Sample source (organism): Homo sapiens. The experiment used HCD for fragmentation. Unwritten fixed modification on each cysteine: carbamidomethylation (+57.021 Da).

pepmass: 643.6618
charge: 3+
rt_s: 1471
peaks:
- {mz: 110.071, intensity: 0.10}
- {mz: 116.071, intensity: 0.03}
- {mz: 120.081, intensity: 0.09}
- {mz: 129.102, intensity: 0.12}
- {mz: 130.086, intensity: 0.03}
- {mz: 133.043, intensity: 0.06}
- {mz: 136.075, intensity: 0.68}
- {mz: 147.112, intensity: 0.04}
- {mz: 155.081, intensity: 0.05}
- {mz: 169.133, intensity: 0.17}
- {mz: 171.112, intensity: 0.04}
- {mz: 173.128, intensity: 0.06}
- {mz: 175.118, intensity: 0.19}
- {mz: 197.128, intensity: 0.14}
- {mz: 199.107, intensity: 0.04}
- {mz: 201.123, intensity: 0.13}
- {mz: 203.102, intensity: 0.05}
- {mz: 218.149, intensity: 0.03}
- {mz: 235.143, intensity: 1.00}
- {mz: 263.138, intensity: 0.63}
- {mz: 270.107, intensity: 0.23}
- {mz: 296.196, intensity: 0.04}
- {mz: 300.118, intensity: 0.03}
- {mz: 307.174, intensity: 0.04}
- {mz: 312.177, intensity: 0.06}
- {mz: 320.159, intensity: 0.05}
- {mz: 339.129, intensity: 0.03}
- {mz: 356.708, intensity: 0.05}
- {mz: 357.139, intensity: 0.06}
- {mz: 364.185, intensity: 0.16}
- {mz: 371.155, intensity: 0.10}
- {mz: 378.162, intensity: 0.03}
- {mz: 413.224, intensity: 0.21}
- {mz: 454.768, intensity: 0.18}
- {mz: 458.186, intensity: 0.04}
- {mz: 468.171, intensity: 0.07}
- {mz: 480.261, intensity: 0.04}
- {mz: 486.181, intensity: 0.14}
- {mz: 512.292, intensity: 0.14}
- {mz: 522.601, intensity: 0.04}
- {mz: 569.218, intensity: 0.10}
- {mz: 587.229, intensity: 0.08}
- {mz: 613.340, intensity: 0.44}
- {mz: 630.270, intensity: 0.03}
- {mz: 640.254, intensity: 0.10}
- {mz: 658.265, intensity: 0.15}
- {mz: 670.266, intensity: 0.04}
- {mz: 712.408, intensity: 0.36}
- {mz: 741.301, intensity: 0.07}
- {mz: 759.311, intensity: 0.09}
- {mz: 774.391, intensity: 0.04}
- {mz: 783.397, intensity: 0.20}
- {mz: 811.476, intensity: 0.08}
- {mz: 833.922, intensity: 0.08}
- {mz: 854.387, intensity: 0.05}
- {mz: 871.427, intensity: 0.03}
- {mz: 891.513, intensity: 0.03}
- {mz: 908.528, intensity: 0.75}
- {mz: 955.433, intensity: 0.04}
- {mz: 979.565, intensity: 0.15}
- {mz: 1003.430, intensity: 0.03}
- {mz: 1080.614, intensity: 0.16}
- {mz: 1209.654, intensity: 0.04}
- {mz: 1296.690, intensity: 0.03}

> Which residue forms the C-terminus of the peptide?
It is arginine (R).

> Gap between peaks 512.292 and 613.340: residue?
The peaks are 101.048 apart, matching threonine (T) with residue mass 101.048.

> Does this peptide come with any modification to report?
No, nothing to report.

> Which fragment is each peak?
175.12 y(1), 312.18 y(2), 413.22 y(3), 512.29 y(4), 613.34 y(5), 307.17 y(5)(2+), 712.41 y(6), 356.71 y(6)(2+), 811.48 y(7), 908.53 y(8), 454.77 y(8)(2+), 979.57 y(9), 1080.61 y(10), 1209.65 y(11), 1296.69 y(12), 783.40 y(15)(2+), 522.60 y(15)(3+), 833.92 y(16)(2+), 263.14 b(2), 364.19 b(3), 774.39 y(15)-H2O(2+), 1003.43 b(10)-H2O, 235.14 a(2), 155.08 int(PG), 169.13 int(PV-CO), 171.11 int(TP-CO), 173.13 int(VT-CO), 197.13 int(PV), 199.11 int(TP), 201.12 int(VT), 270.11 int(PGD), 296.20 int(PVV), 357.14 int(PGDS), 371.16 int(TPGD), 486.18 int(PGDSE), 587.23 int(PGDSET), 110.07 H immonium, 136.08 Y immonium

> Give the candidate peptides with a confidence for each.
YVTPGDSETAPVVTVTHR, secure, 99%